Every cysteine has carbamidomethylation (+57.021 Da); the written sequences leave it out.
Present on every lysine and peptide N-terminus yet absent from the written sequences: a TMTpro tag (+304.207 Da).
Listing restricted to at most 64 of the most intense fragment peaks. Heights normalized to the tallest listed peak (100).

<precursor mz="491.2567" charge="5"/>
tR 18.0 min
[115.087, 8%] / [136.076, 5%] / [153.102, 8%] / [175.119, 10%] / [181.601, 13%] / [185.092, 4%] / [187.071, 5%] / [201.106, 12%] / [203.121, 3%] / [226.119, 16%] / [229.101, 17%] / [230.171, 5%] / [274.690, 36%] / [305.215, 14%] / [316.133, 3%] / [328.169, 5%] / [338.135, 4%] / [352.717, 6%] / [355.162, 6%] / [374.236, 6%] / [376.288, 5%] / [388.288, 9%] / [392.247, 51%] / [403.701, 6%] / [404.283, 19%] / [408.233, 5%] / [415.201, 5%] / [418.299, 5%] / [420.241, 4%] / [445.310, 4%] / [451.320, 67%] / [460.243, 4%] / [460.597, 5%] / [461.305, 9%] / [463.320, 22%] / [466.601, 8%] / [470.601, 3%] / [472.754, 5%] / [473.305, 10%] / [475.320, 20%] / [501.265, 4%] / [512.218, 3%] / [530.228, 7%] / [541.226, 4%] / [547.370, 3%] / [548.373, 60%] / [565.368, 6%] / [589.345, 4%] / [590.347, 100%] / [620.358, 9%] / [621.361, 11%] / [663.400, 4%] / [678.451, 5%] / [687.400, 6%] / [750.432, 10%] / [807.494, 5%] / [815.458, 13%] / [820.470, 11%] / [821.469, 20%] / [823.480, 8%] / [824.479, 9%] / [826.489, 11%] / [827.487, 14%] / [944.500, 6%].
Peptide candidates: {"VADPQEGESASPMVSDPK": "high, 99%"}
Chemical formula: C92[13C]14H172N22[15N]4O37S; Calculated monoisotopic mass: 2451.2449 Da; Precursor mass error: +0.9 ppm; Bonds covered: 10 of 17; Species: Mus musculus; Neutral mass: 2451.247 Da; Residues the ladder does not order: G7-V14
Annotation: y1 = 451.320, y2 = 548.373, y2²⁺ = 274.690, y3 = 663.400, y4 = 750.432, b1 = 404.283, b2 = 475.320, b3 = 590.347, b4 = 687.400, b5 = 815.458, b6 = 944.500, a1 = 376.288, SP internal = 185.092, AD internal = 187.071, PM-CO internal = 201.106, PQ internal = 226.119, PM internal = 229.101, SPM internal = 316.133, PMV internal = 328.169, PQE internal = 355.162, SPMV internal = 415.201, PMVSD internal = 530.228, PQEGE internal = 541.226, intact tag = 305.215

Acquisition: Organism: Mus musculus. Recorded for this sample: multiplex: pooled TMTpro-16plex channels of mixed experimental conditions. Peptides were produced with trypsin as the protease. Spectra were acquired by HCD fragmentation; the instrument was Orbitrap Eclipse.